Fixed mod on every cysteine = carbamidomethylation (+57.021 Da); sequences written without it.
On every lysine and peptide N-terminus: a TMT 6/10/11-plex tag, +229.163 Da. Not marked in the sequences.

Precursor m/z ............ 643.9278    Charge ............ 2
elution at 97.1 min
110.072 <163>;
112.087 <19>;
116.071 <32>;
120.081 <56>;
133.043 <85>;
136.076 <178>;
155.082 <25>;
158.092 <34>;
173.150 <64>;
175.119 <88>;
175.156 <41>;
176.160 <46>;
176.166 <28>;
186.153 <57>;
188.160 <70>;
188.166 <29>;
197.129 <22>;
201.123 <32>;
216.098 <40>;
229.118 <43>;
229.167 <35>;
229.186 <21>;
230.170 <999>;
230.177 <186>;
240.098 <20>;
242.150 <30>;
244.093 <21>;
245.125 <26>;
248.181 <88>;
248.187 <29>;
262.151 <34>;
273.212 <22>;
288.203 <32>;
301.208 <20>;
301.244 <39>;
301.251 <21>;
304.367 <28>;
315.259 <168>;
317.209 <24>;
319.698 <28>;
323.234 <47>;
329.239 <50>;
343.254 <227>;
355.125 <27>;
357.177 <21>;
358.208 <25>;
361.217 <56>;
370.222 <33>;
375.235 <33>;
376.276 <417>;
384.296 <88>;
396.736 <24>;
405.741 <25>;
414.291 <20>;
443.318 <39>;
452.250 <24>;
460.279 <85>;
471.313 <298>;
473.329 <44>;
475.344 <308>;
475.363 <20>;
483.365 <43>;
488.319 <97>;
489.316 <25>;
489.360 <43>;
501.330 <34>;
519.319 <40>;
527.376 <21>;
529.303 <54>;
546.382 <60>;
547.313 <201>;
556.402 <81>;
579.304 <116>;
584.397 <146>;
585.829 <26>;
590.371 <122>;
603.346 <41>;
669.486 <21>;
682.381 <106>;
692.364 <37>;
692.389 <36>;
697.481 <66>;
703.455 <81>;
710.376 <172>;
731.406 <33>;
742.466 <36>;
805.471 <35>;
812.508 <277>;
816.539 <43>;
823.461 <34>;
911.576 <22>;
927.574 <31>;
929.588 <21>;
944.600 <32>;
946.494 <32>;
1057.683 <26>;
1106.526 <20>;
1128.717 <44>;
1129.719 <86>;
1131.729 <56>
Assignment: LQLLDVK (99%)
Theoretical neutral mass: 1285.8375 Da
Share of listed intensity explained: 45%
Backbone bonds with an ion: 6 of 6
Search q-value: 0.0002
Species: Homo sapiens
Observed mass: 1285.841 Da
Labelled peaks:
mz,ion
376.28,y1 +K
475.34,y2 +V
590.37,y3 +D
703.46,y4 +L
816.54,y5 +L
944.60,y6 +Q
343.25,b1 +L
471.31,b2 +Q
584.40,b3 +L
697.48,b4 +L
812.51,b5 +D
911.58,b6 +V
927.57,y6-NH3
315.26,a1
443.32,a2
556.40,a3
669.49,a4
230.17,tag ion

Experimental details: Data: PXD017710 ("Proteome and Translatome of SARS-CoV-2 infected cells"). The biological source of the sample is Homo sapiens. Experimental condition: run type: fraction series; material: cells; fraction: 6. The protease here was trypsin. Tandem mass spectra were obtained on Q Exactive HF by means of HCD fragmentation.